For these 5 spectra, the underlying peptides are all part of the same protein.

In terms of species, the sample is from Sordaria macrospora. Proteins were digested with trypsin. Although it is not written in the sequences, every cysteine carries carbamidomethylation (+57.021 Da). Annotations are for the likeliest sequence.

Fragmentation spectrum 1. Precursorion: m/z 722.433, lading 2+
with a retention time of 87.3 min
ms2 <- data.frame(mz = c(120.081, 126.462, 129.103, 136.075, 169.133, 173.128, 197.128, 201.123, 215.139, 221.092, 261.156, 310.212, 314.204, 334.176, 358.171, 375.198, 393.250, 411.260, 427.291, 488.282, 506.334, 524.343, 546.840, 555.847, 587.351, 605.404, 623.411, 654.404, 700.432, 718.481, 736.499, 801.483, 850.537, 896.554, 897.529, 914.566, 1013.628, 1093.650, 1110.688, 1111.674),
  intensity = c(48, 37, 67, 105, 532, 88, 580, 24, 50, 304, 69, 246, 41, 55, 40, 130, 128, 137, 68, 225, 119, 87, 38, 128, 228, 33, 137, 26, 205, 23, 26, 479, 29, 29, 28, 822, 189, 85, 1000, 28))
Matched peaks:
261.156 → y2 +NK
375.198 → y3 +N
488.282 → y4 +L
587.351 → y5 +V
700.432 → y6 +I
801.483 → y7 +T
914.566 → y8 +L
1013.628 → y9 +V
1110.688 → y10 +P
555.847 → y10²⁺
221.092 → b2 +YG
334.176 → b3 +I
129.103 → y1-H2O
358.171 → y3-NH3
896.554 → y8-H2O
546.840 → y10-H2O²⁺
169.133 → int(PV-CO)
197.128 → int(PV)
215.139 → int(LT)
310.212 → int(IPV)
314.204 → int(VLT)
411.260 → int(PVLT)
427.291 → int(VLTI)
524.343 → int(PVLTI)
623.411 → int(PVLTIV)
136.075 → immonium Y
Leading candidate: YGIPVLTIVLNNK
Match confidence: near certain

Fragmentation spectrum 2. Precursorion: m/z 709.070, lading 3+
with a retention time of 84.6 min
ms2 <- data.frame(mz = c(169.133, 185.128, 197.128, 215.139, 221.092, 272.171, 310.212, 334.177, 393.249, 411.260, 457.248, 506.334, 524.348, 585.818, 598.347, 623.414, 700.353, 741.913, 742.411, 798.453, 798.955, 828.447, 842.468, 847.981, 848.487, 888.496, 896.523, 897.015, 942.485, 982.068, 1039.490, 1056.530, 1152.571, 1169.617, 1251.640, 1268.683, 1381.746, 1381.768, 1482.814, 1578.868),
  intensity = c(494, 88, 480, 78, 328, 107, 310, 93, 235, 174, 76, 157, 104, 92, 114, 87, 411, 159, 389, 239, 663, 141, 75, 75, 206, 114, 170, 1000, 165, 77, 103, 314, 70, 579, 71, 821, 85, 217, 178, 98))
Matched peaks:
272.171 → y2 +PR
457.248 → y4 +NA
700.353 → y6 +GW
828.447 → y7 +K
942.485 → y8 +N
1056.530 → y9 +N
1169.617 → y10 +L
1268.683 → y11 +V
1381.768 → y12 +I
1482.814 → y13 +T
741.913 → y13²⁺
798.453 → y14²⁺ +L
847.981 → y15²⁺ +V
221.092 → b2 +YG
334.177 → b3 +I
1578.868 → y14-NH3
169.133 → int(PV-CO)
197.128 → int(PV)
215.139 → int(LT)
310.212 → int(IPV)
411.260 → int(PVLT)
623.414 → int(PVLTIV)
Leading candidate: YGIPVLTIVLNNKGWNAPR
Match confidence: near certain

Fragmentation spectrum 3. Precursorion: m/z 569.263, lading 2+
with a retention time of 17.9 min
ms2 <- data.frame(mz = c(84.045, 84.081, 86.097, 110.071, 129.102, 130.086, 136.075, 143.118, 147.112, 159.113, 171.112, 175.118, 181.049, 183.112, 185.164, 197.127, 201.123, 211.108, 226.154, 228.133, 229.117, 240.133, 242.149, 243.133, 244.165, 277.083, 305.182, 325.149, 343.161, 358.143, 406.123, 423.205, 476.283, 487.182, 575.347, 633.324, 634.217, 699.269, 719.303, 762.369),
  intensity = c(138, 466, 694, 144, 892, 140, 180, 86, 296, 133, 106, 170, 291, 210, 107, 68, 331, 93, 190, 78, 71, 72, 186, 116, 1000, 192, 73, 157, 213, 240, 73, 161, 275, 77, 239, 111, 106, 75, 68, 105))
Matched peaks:
147.112 → y1 +K
244.165 → y2 +P
633.324 → y5 +M(ox)EI
762.369 → y6 +E
229.117 → b2 +EV
129.102 → y1-H2O
130.086 → y1-NH3
226.154 → y2-H2O
211.108 → b2-H2O
358.143 → b3-H2O
487.182 → b4-H2O
634.217 → b5-H2O
201.123 → a2
84.045 → immonium E-H2O
84.081 → immonium K-NH3
86.097 → immonium L/I
Leading candidate: EVM(ox)EM(ox)EIPK
Match confidence: near certain

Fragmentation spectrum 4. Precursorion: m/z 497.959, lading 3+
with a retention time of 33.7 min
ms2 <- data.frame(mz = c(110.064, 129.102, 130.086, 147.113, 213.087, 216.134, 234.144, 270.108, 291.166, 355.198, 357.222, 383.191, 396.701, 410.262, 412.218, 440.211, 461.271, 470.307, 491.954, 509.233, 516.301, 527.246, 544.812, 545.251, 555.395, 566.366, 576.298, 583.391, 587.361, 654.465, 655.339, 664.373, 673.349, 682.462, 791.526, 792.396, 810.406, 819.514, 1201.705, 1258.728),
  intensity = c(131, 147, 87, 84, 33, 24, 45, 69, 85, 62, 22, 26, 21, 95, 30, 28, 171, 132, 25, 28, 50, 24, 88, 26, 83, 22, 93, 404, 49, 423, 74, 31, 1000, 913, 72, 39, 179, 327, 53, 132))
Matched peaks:
147.113 → y1 +K
234.144 → y2 +S
291.166 → y3 +G
461.271 → y5 +GL
576.298 → y6 +D
673.349 → y7 +P
810.406 → y8 +H
357.222 → b3 +RSL
470.307 → b4 +L
583.391 → b5 +L
682.462 → b6 +V
819.514 → b7 +H
410.262 → b7²⁺
516.301 → b9²⁺ +PD
544.812 → b10²⁺ +G
1201.705 → b11 +L
1258.728 → b12 +G
129.102 → y1-H2O
130.086 → y1-NH3
216.134 → y2-H2O
655.339 → y7-H2O
792.396 → y8-H2O
396.701 → y8-H2O²⁺
566.366 → b5-NH3
664.373 → b13-H2O²⁺
555.395 → a5
654.465 → a6
791.526 → a7
491.954 → parent-H2O³⁺
213.087 → int(PD)
270.108 → int(PDG)
383.191 → int(PDGL)
440.211 → int(PDGLG)
527.246 → int(PDGLGS)
Leading candidate: RSLLLVHPDGLGSK
Match confidence: near certain

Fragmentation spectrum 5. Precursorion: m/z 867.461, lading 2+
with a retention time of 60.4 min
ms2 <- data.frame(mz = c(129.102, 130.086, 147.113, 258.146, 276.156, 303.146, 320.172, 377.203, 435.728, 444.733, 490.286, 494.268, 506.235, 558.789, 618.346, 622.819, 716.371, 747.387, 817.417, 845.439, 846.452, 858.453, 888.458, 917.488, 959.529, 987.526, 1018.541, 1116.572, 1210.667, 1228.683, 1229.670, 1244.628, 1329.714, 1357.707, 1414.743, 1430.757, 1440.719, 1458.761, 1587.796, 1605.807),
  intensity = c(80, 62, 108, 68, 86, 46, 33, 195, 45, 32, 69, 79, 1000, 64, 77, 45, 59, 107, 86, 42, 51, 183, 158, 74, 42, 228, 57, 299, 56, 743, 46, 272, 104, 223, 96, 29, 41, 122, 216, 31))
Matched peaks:
147.113 → y1 +K
276.156 → y2 +E
377.203 → y3 +T
490.286 → y4 +L
618.346 → y5 +Q
747.387 → y6 +E
846.452 → y7 +V
917.488 → y8 +A
1018.541 → y9 +T
1228.683 → y11 +PL
1414.743 → y13 +AD
320.172 → b2 +YR
506.235 → b4 +AD
716.371 → b6 +PL
817.417 → b7 +T
888.458 → b8 +A
444.733 → b8²⁺
987.526 → b9 +V
494.268 → b9²⁺
1116.572 → b10 +E
558.789 → b10²⁺
1244.628 → b11 +Q
622.819 → b11²⁺
1357.707 → b12 +L
1458.761 → b13 +T
1587.796 → b14 +E
129.102 → y1-H2O
130.086 → y1-NH3
258.146 → y2-H2O
1210.667 → y11-H2O
303.146 → b2-NH3
435.728 → b8-H2O²⁺
959.529 → a9
1329.714 → a12
1430.757 → a13
858.453 → parent-H2O²⁺
Leading candidate: YRADPLTAVEQLTEK
Match confidence: near certain

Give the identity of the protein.
Pyruvate decarboxylase (SMACR_04539, A0A8S8ZR47).

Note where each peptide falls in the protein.
EVMEMEIPK (198-206), YRADPLTAVEQLTEK (348-362), YGIPVLTIVLNNK (510-522), YGIPVLTIVLNNKGWNAPR (510-528), RSLLLVHPDGLGSK (529-542).

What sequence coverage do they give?
They cover 9% of the protein, 57 of its 608 residues.